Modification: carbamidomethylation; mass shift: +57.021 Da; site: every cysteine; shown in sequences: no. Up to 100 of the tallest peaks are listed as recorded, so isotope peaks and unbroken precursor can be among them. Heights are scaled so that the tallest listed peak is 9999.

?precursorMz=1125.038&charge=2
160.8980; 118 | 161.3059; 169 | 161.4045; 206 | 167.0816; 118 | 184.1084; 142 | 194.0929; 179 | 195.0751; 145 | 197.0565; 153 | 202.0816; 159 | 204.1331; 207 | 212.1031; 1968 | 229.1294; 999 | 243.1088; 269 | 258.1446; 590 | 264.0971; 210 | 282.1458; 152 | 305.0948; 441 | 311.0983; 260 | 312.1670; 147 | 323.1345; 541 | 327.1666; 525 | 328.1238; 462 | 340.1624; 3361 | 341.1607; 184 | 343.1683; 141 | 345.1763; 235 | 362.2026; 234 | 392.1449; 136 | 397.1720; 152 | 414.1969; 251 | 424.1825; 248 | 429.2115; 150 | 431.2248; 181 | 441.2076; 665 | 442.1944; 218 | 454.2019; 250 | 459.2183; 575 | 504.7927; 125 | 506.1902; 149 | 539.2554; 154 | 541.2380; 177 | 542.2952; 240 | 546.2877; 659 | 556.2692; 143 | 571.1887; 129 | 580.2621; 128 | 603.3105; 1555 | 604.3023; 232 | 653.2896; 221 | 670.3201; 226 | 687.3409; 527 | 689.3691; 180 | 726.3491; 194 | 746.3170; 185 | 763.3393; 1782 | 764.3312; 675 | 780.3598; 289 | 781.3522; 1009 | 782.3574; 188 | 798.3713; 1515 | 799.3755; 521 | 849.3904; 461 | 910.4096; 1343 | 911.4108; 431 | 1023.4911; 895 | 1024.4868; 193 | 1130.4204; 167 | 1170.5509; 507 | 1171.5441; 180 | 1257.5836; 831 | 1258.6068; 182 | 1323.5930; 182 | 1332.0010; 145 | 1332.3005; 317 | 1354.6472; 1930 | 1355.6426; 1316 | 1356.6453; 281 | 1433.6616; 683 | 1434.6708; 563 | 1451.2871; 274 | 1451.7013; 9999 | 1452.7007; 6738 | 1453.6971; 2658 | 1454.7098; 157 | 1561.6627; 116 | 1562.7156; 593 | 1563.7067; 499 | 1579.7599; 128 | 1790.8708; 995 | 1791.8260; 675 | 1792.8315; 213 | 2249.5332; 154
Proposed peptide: SGLSNPNQPPSFLFCGPSGTGK (prob. 99%)
Mods: only the fixed ones
Molecular formula: C98H149N27O32S
Theoretical neutral mass: 2248.0583 Da
Share of listed intensity explained: 83%
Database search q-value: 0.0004
Protein match: Clp R domain-containing protein (SMACR_08097, A0A8S8ZQW4)
Protein positions: 620-641
Protein's organism: Sordaria macrospora
Precursor neutral mass: 2248.061 Da
What each peak is: 184.1084 -> internal NP-CO, 202.0816 -> internal SN, 204.1331 -> y2, 212.1031 -> internal NP, 243.1088 -> internal NQ, 258.1446 -> b3, 282.1458 -> internal PPS, 327.1666 -> b4-H2O, 340.1624 -> internal PNQ, 345.1763 -> b4, 362.2026 -> y4, 429.2115 -> internal PPSF, 431.2248 -> y5-H2O, 441.2076 -> b5-H2O, 442.1944 -> b5-NH3, 454.2019 -> internal NPNQ, 459.2183 -> b5, 539.2554 -> b6-NH3, 542.2952 -> internal PPSFL, 546.2877 -> y6, 556.2692 -> b6, 603.3105 -> y7, 653.2896 -> b7-NH3, 670.3201 -> b7, 689.3691 -> internal PPSFLF, 726.3491 -> y14²⁺, 746.3170 -> y8-NH3, 763.3393 -> y8, 780.3598 -> b8-H2O, 781.3522 -> b8-NH3, 782.3574 -> b8-NH3 M+1, 798.3713 -> b8, 799.3755 -> b8 M+1, 910.4096 -> y9, 911.4108 -> y9 M+1, 1023.4911 -> y10, 1024.4868 -> y10 M+1, 1170.5509 -> y11, 1171.5441 -> y11 M+1, 1257.5836 -> y12, 1354.6472 -> y13, 1355.6426 -> y13 M+1, 1356.6453 -> y13 M+2, 1433.6616 -> y14-H2O, 1434.6708 -> y14-H2O M+1, 1451.7013 -> y14, 1452.7007 -> y14 M+1, 1453.6971 -> y14 M+2, 1454.7098 -> y14 M+3, 1562.7156 -> y15-NH3, 1563.7067 -> y15-NH3 M+1, 1579.7599 -> y15, 1790.8708 -> y17

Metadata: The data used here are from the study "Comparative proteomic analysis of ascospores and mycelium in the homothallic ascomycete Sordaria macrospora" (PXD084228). Organism(s): Sordaria macrospora. Recorded for this sample: genotype: wild type; medium: SWG medium. Cleaved with trypsin. Fragmentation: HCD; instrument: Q Exactive HF.